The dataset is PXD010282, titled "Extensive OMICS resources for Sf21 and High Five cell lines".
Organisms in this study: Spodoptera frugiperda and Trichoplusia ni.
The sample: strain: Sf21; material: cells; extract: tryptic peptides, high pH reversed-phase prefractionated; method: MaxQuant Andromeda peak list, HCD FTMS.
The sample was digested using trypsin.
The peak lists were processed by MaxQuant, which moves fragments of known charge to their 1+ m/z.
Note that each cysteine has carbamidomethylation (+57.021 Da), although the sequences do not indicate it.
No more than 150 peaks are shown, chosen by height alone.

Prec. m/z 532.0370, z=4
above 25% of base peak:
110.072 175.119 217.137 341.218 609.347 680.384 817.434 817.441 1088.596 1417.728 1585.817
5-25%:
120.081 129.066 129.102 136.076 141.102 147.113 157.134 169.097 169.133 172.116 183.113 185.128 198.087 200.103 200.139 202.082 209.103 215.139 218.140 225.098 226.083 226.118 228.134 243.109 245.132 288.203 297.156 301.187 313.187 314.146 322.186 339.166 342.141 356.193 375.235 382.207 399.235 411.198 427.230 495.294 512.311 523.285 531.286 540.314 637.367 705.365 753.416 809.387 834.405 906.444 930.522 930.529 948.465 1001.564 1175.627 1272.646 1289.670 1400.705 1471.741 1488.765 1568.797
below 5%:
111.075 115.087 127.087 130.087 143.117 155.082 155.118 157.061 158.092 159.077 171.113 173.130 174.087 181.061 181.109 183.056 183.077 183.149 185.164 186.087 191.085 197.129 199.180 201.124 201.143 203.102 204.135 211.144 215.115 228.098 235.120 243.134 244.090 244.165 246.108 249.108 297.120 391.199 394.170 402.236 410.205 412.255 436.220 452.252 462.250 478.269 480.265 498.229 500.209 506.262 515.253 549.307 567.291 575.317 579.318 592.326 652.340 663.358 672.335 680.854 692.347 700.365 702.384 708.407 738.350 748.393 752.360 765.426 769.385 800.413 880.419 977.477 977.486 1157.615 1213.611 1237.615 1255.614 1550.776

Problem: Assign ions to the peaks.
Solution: [(609.347, "y(5)"), (680.384, "y(6)"), (1585.817, "y(16)"), (110.072, "Imm-H"), (817.441, "y(7)"), (1417.728, "y(14)"), (175.119, "y(1)"), (1088.596, "y(10)"), (1175.627, "y(11)"), (540.314, "b(5)"), (427.230, "b(4)"), (157.134, "a(2)"), (200.139, "int NL-CO"), (1289.670, "y(12)"), (243.109, "int QN"), (1488.765, "y(15)"), (141.102, "int PA-CO"), (1001.564, "y(9)"), (1272.646, "y(12)-NH3"), (200.103, "int AQ"), (169.097, "int PA"), (185.128, "b(2)"), (314.146, "int AQN"), (209.103, "int HA"), (226.118, "int PAG"), (1568.797, "y(16)-NH3"), (1400.705, "y(14)-NH3"), (523.285, "b(5)-NH3"), (228.134, "int NL"), (930.529, "y(8)"), (375.235, "y(3)"), (313.187, "b(3)"), (1471.741, "y(15)-NH3"), (356.193, "int QNL"), (129.066, "int AG"), (225.098, "int HS"), (512.311, "a(5)"), (637.367, "b(6)"), (297.156, "int PAGA"), (183.113, "int SL-H2O"), (202.082, "int NS"), (411.198, "int PAGAN"), (322.186, "int ALH"), (399.235, "a(4)"), (288.203, "y(2)"), (186.087, "int AN"), (592.326, "y(5)-NH3"), (765.426, "b(8)"), (228.098, "int SSA-H2O"), (235.120, "int PH"), (181.109, "int HA-CO"), (201.143, "int NL-CO isotope"), (800.413, "y(7)-NH3"), (410.205, "b(4)-NH3"), (159.077, "int SA"), (498.229, "int PAGANS"), (201.124, "int SL"), (663.358, "y(6)-NH3"), (680.854, "y(13)++"), (183.149, "int LP-CO"), (174.087, "int NS-CO"), (246.108, "int SSA"), (158.092, "y(1)-NH3"), (748.393, "b(8)-NH3"), (700.365, "y(14)-H2O++"), (708.407, "b(7)"), (211.144, "int LP"), (173.130, "int SL-CO"), (1157.615, "y(11)-H2O"), (215.115, "int QN-CO"), (111.075, "Imm-H isotope"), (579.318, "y(11)-H2O++")]

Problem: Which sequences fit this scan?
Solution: LAQNLPAGANSSALHAPHSLR
Assignment confidence: confident
Lower-ranked matches: -